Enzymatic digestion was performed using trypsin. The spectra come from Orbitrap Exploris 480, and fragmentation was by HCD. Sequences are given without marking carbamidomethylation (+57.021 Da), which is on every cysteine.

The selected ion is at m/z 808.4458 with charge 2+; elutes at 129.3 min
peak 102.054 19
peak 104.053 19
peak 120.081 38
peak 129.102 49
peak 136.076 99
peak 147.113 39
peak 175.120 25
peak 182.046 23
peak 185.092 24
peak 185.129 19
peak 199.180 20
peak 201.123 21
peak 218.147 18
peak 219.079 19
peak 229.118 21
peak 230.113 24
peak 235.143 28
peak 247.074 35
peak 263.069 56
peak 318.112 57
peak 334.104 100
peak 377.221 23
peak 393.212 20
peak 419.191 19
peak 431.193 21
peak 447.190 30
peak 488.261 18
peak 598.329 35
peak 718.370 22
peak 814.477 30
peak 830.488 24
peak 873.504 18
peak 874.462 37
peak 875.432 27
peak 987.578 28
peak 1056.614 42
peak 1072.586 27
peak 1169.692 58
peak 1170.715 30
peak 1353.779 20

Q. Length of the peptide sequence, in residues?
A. Its length is 14 residues.

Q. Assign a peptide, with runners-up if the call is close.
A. {"DM(ox)ALLEINPLIVMK": 0.99}

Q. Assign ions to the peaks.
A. [(102.054, "immonium E"), (104.053, "immonium M"), (129.102, "y1-18"), (147.113, "y1"), (263.069, "b2"), (334.104, "b3"), (377.221, "y3"), (447.190, "b4"), (814.477, "y7"), (1056.614, "y9"), (1169.692, "y10")]

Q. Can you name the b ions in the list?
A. b2, b3 and b4.

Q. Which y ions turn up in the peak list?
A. y1, y3, y7, y9 and y10.